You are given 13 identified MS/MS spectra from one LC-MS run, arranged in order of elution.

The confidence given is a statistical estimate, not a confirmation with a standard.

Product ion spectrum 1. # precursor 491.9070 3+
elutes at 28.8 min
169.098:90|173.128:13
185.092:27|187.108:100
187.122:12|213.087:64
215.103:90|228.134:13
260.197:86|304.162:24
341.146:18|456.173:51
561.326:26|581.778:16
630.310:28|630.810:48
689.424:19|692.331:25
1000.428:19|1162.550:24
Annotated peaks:
185.092: internal DP-28
187.108: a2
213.087: internal DP
215.103: b2
260.197: y2
341.146: internal PDQ
456.173: internal DPDQ
561.326: y5
581.778: y10(2+)
630.310: y11(2+)
689.424: y6
1162.550: y10
First choice: VDPDQDDKATEIK, 90%

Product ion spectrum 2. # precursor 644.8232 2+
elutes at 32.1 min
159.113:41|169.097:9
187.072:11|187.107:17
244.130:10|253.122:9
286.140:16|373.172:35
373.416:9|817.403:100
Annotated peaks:
159.113: a2
169.097: b2-18
187.072: internal GE
187.107: b2
244.130: b3
286.140: internal VGE
373.172: b4
817.403: y9
First choice: SVGEVPAAASSGEK, 90%

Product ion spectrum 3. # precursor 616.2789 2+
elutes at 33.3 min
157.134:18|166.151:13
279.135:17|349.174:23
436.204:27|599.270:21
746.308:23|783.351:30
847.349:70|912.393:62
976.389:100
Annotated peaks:
349.174: y3
436.204: y4
599.270: y5
746.308: y6
783.351: y7-64
847.349: y7
912.393: y8-64
976.389: y8
First choice: AAIETM[Oxidation]YSSDK, 99%

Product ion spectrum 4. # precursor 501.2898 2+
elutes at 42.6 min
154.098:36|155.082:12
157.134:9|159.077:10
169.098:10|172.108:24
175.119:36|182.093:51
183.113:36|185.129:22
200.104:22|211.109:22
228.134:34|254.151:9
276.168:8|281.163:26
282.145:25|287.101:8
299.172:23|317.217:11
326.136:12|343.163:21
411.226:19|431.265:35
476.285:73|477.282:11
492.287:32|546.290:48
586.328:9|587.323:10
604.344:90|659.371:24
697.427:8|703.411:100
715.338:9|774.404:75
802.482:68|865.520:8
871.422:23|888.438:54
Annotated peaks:
172.108: a2
175.119: y1
182.093: b2-18
200.104: b2
228.134: internal VQ
276.168: y2
281.163: b3-18
282.145: b3-17
299.172: b3
476.285: y4
492.287: precursor-18(2+)
586.328: y5-18
587.323: y5-17
604.344: y5
703.411: y6
802.482: y7
First choice: QAVVQSLTR, 99%

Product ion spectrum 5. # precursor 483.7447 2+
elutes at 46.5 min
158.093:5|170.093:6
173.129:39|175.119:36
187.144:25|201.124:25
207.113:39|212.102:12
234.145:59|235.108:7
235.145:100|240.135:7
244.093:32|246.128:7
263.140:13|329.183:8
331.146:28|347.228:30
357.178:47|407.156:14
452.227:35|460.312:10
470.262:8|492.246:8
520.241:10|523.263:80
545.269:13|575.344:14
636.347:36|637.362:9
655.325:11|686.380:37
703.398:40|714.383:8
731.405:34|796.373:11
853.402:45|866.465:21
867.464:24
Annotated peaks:
158.093: y1-17
175.119: y1
331.146: b3
452.227: y4
523.263: y5
636.347: y6
796.373: y7
853.402: y8
First choice: LGC[Carbamidomethyl]LAGGYR, 99%

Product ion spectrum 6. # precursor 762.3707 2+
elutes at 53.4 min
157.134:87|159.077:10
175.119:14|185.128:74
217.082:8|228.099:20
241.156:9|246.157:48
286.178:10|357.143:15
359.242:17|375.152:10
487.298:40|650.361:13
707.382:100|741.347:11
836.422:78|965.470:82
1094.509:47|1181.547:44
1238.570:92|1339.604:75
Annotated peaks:
157.134: a2
159.077: internal TG
175.119: y1
185.128: b2
217.082: internal SE
246.157: y2
286.178: b3
359.242: y3
375.152: internal TGSE
487.298: y4
650.361: y5
707.382: y6
836.422: y7
965.470: y8
1094.509: y9
1181.547: y10
1238.570: y11
1339.604: y12
First choice: ALTGSEEEGYQIAR, 99%

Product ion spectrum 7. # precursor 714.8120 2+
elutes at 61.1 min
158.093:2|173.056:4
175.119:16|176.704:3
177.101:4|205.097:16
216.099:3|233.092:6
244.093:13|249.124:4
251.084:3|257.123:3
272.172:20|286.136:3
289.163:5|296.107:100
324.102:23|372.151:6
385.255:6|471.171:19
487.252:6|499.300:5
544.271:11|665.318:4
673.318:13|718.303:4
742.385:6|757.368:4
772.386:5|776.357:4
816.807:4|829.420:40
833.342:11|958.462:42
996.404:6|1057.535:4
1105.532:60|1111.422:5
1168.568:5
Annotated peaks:
158.093: y1-17
175.119: y1
216.099: internal NE-28
244.093: internal NE
272.172: y2
296.107: a2
324.102: b2
385.255: y3
471.171: b3
499.300: y4
742.385: y6
829.420: y7
958.462: y8
1105.532: y9
First choice: C[Carbamidomethyl]YFESNENLPR, 99%

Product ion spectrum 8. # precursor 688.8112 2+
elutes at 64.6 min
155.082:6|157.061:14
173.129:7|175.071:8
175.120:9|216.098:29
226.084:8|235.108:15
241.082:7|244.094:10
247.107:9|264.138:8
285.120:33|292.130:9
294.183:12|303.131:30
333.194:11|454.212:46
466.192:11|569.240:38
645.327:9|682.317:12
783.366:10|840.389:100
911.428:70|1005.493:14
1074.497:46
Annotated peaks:
157.061: b2-18
175.071: b2
216.098: internal SQ
235.108: internal YA
285.120: b3-18
292.130: internal QY
294.183: y2
303.131: b3
454.212: y3
466.192: b4
569.240: y4
682.317: y5
783.366: y6
840.389: y7
911.428: y8
1074.497: y9
First choice: SSQYAGTLDC[Carbamidomethyl]FK, 99%

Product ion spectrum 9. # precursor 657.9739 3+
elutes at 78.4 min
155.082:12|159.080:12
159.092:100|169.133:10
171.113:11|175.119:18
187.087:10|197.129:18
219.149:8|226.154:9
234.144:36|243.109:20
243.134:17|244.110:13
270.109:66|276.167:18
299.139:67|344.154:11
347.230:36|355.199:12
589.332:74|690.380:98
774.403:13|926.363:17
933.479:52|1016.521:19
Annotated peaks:
155.082: internal PG
159.092: imm. W
171.113: internal IG
234.144: y2
243.109: internal GGQ
244.110: internal GW
270.109: internal PGD
299.139: a2
347.230: y3
589.332: y6
690.380: y7
926.363: b9
933.479: y9
First choice: YYGDGTPGDIGWTGGQLSK, 90%

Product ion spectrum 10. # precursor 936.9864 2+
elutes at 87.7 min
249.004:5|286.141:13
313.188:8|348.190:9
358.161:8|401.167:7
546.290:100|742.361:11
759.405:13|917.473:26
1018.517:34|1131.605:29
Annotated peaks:
286.141: b3
348.190: y3
358.161: internal DEL
401.167: internal GVDE
546.290: y5
742.361: b7
759.405: y8
917.473: y10
1018.517: y11
1131.605: y12
First choice: LDGVDELLTGTGGVPTSNK, 90%

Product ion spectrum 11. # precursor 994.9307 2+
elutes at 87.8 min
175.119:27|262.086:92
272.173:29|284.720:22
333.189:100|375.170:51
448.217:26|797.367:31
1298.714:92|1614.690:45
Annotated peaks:
175.119: y1
262.086: b2
333.189: y3
375.170: b3
448.217: y4
797.367: y6
1614.690: y13
First choice: M[Oxidation]NIDTDTQWAYWDGTR, 90%

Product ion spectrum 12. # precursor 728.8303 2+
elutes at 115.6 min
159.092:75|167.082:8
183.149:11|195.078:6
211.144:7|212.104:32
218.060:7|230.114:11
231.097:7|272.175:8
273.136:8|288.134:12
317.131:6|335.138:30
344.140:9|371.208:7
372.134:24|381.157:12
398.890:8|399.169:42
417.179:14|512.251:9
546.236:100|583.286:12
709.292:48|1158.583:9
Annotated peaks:
159.092: imm. W
212.104: internal PN
218.060: internal C[Carbamidomethyl]G
231.097: b2
288.134: internal TW
335.138: y3
371.208: internal WLA
372.134: internal PNC[Carbamidomethyl]
399.169: b3-18
417.179: b3
512.251: b4-18
546.236: y5
583.286: b5-18
709.292: y6
First choice: ETWLAFYPNC[Carbamidomethyl]GV, 90%

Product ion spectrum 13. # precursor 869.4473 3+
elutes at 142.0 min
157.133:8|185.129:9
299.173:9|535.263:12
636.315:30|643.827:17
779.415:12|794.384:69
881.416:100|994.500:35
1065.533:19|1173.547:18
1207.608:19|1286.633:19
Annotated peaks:
157.133: a2
185.129: b2
299.173: b3
535.263: y4
636.315: y5
794.384: y7
881.416: y8
994.500: y9
1065.533: y10
1173.547: b11
1207.608: y12
1286.633: b12
First choice: LANPSYGDLNQLIAAAISGTTC[Carbamidomethyl]SLR, 90%

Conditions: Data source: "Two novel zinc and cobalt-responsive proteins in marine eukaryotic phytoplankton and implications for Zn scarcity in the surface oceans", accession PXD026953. The sample: organism: Thalassiosira pseudonana; strain: CCMP1335; material: whole cells; treatment: cobalt added (no zinc); time: log phase; medium: EDTA-buffered trace metal seawater medium. The protein sample was treated with trypsin for digestion. Mass spectrometer used: Q Exactive.